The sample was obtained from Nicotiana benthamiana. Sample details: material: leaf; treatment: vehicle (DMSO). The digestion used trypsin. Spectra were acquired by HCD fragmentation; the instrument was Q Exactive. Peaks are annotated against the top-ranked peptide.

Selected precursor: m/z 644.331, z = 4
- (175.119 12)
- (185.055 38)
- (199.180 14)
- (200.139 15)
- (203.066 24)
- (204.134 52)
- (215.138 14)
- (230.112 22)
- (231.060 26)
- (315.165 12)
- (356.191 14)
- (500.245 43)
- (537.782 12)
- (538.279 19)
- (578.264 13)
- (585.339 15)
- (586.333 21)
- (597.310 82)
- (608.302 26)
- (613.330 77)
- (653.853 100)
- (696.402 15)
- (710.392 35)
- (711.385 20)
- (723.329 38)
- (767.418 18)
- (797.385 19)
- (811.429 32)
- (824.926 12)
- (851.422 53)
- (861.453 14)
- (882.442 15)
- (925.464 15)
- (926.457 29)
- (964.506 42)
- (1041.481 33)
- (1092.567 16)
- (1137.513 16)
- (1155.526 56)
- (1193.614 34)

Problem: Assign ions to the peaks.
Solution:
204.134 y2
608.302 y6
723.329 y7
851.422 y8
964.506 y9
1092.567 y10
1193.614 y11
597.310 y11²⁺
653.853 y12²⁺
767.418 y14²⁺
824.926 y15²⁺
882.442 y16²⁺
231.060 b2
500.245 b4
613.330 b5
811.429 b7
926.457 b8
1041.481 b9
1155.526 b10
578.264 b10²⁺
315.165 y3-H2O
537.782 y10-H2O²⁺
538.279 y10-NH3²⁺
1137.513 b10-H2O
797.385 b14-NH3²⁺
203.066 a2
215.138 internal LT
230.112 internal TQ

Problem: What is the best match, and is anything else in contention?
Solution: DDLRLPTDDNLLTQIKDGFAEGK, 99%

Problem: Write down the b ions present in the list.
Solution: b2, b4, b5, b7, b8, b9 and b10.

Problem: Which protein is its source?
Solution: Eukaryotic translation initiation factor 5A (LOC104234937, A0A1U7XB63, Nicotiana sylvestris), residues 113 to 135 (other genes whose proteins hold it: 1).

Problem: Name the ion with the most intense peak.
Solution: Ion y12²⁺ is the peak at m/z 653.853: the last 12 residues (LTQIKDGFAEGK), charge 2+.

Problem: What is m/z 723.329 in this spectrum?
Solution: Identity of m/z 723.329: y7 - the last 7 residues (DGFAEGK), charge 1+.